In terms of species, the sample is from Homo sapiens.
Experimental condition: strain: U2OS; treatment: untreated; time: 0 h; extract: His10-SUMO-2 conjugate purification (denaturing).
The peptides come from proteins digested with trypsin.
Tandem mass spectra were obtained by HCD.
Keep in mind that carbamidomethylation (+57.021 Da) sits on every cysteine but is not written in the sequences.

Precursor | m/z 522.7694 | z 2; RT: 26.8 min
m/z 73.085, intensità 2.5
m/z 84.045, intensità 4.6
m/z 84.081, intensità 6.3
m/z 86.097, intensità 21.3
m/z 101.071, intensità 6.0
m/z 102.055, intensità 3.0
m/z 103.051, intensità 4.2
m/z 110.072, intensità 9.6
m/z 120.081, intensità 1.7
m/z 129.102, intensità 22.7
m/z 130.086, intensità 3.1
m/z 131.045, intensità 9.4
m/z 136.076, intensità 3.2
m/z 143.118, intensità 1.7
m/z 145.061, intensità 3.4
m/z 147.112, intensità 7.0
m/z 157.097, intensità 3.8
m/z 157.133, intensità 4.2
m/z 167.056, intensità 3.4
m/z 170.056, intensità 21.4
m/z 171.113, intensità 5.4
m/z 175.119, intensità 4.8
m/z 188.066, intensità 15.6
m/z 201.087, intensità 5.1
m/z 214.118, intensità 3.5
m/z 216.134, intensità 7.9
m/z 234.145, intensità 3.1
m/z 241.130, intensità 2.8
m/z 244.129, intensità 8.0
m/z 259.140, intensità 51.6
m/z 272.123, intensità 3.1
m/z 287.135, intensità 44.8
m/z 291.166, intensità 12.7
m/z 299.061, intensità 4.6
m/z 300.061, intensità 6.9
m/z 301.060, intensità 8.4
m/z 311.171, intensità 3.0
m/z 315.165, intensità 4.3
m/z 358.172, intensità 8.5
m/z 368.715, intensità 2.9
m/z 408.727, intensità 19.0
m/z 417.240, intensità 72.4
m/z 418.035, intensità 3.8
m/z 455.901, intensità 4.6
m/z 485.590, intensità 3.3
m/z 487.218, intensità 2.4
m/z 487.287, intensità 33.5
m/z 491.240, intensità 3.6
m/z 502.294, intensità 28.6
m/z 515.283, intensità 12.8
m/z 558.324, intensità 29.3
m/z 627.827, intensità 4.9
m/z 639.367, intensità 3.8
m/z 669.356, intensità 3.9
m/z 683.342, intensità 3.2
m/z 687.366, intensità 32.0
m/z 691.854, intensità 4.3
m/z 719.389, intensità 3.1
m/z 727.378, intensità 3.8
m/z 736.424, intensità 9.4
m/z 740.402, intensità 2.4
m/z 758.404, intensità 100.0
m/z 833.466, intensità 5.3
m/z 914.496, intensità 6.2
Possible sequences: {"[Carbamyl]-SGVAEAPVGSK": "99%"}
Modifications: carbamylation on the N-terminus; Chemical formula: C43H73N13O17; Monoisotopic mass: 1043.5247 Da; Precursor error: -0.5 ppm; Matched intensity: 62%; Taxon: Homo sapiens; Measured neutral mass: 1043.524 Da; Stretches of unproven order: P7-V8
Fragment annotation:
m/z 73.085, intensità 2.5 unknown
m/z 84.045, intensità 4.6 imm E-H2O
m/z 84.081, intensità 6.3 imm K-NH3
m/z 86.097, intensità 21.3 unknown
m/z 101.071, intensità 6.0 unknown
m/z 102.055, intensità 3.0 imm E
m/z 103.051, intensità 4.2 a1
m/z 110.072, intensità 9.6 unknown
m/z 120.081, intensità 1.7 unknown
m/z 129.102, intensità 22.7 y1-H2O
m/z 130.086, intensità 3.1 y1-NH3
m/z 131.045, intensità 9.4 b1
m/z 136.076, intensità 3.2 unknown
m/z 143.118, intensità 1.7 int VA-CO
m/z 145.061, intensità 3.4 int GS
m/z 147.112, intensità 7.0 y1
m/z 157.097, intensità 3.8 int GV
m/z 157.133, intensità 4.2 unknown
m/z 167.056, intensità 3.4 unknown
m/z 170.056, intensità 21.4 b2-H2O
m/z 171.113, intensità 5.4 int VA
m/z 175.119, intensità 4.8 unknown
m/z 188.066, intensità 15.6 b2
m/z 201.087, intensità 5.1 int AE
m/z 214.118, intensità 3.5 unknown
m/z 216.134, intensità 7.9 y2-H2O
m/z 234.145, intensità 3.1 y2
m/z 241.130, intensità 2.8 unknown
m/z 244.129, intensità 8.0 int VGS
m/z 259.140, intensità 51.6 a3
m/z 272.123, intensità 3.1 int AEA
m/z 287.135, intensità 44.8 b3
m/z 291.166, intensità 12.7 y3
m/z 299.061, intensità 4.6 unknown
m/z 300.061, intensità 6.9 unknown
m/z 301.060, intensità 8.4 unknown
m/z 311.171, intensità 3.0 unknown
m/z 315.165, intensità 4.3 unknown
m/z 358.172, intensità 8.5 b4
m/z 368.715, intensità 2.9 unknown
m/z 408.727, intensità 19.0 unknown
m/z 417.240, intensità 72.4 unknown
m/z 418.035, intensità 3.8 unknown
m/z 455.901, intensità 4.6 unknown
m/z 485.590, intensità 3.3 unknown
m/z 487.218, intensità 2.4 b5
m/z 487.287, intensità 33.5 y5
m/z 491.240, intensità 3.6 unknown
m/z 502.294, intensità 28.6 unknown
m/z 515.283, intensità 12.8 unknown
m/z 558.324, intensità 29.3 y6
m/z 627.827, intensità 4.9 unknown
m/z 639.367, intensità 3.8 unknown
m/z 669.356, intensità 3.9 y7-H2O
m/z 683.342, intensità 3.2 unknown
m/z 687.366, intensità 32.0 y7
m/z 691.854, intensità 4.3 unknown
m/z 719.389, intensità 3.1 unknown
m/z 727.378, intensità 3.8 unknown
m/z 736.424, intensità 9.4 unknown
m/z 740.402, intensità 2.4 unknown
m/z 758.404, intensità 100.0 y8
m/z 833.466, intensità 5.3 unknown
m/z 914.496, intensità 6.2 y10